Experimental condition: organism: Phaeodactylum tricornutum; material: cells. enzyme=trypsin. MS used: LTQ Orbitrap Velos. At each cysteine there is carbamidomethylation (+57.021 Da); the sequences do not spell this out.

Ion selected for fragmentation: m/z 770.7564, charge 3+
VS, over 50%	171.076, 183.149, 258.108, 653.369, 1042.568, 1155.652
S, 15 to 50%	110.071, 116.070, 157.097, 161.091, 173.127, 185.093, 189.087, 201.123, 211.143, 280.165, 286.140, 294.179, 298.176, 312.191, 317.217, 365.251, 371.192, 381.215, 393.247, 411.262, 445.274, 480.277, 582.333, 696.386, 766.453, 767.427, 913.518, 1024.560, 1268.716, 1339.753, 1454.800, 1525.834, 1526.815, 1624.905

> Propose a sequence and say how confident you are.
STSPITVVADAIIEFLAHQGIK
Estimated confidence: very likely, 90%

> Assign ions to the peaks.
  110.071 immonium H
  157.097 internal SP-CO
  161.091 a2+
  171.076 b2-H2O+
  173.127 internal TV-CO
  183.149 internal PI-CO
  185.093 internal SP
  189.087 b2+
  201.123 internal TV
  211.143 internal PI
  258.108 b3-H2O+
  280.165 internal SPI-H2O
  286.140 internal TSP
  294.179 internal PIT-H2O
  298.176 internal SPI
  312.191 internal PIT
  317.217 y3+
  371.192 internal ADAI
  411.262 internal PITV
  445.274 y4+
  582.333 y5+
  653.369 y6+
  766.453 y7+
  767.427 b8-H2O+
  913.518 y8+
  1024.560 y9-H2O+
  1042.568 y9+
  1155.652 y10+
  1268.716 b13+
  1339.753 y12+
  1454.800 y13+
  1525.834 y14+
  1526.815 b15-H2O+
  1624.905 y15+

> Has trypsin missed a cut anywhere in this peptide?
Zero missed sites.

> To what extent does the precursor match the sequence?
The expected m/z is 770.7616, making the error -6.8 ppm.